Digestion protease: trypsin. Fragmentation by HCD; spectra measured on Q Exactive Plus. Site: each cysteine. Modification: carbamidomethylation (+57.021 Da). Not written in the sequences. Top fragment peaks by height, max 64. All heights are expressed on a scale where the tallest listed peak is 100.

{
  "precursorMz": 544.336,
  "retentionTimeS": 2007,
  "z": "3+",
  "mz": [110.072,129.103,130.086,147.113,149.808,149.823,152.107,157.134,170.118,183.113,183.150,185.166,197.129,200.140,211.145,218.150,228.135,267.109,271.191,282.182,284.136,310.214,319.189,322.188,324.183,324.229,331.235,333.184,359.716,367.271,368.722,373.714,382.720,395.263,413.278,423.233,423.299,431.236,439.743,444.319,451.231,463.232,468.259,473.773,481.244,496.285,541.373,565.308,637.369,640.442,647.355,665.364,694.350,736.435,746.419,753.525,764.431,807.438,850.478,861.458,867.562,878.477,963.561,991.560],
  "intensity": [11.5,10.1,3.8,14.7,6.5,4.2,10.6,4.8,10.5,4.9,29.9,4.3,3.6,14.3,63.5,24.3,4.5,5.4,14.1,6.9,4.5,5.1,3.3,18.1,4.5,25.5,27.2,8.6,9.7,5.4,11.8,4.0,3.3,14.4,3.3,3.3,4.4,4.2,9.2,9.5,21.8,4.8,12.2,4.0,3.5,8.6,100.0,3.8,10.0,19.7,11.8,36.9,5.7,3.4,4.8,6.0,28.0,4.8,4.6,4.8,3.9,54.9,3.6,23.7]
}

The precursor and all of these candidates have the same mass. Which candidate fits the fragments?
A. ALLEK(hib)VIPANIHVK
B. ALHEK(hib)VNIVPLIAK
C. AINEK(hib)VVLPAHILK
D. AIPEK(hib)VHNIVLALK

Choice B, ALHEK(hib)VNIVPLIAK. b and y ions with a match: 1 for A, 19 for B, 1 for C and 5 for D.

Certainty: good
Annotation:
110.072,immonium H
129.103,y1-18
130.086,y1-17
147.113,y1
157.134,a2
183.150,internal PL-28
197.129,internal VP
200.140,y2-18
211.145,internal PL
218.150,y2
228.135,internal NI
267.109,internal HE
271.191,y5(2+)
310.214,internal IVP
322.188,b3
324.183,b5-18(2+)
324.229,internal PLI
331.235,y3
333.184,b5(2+)
373.714,b6-18(2+)
382.720,b6(2+)
423.233,a4
423.299,internal IVPL
439.743,b7(2+)
444.319,y4
451.231,b4
463.232,internal HEK(hib)-18
481.244,internal HEK(hib)
496.285,b8(2+)
541.373,y5
637.369,a5
640.442,y6
647.355,b5-18
665.364,b5
736.435,a6
746.419,b6-18
753.525,y7
764.431,b6
850.478,a7
867.562,y8
878.477,b7
963.561,a8
991.560,b8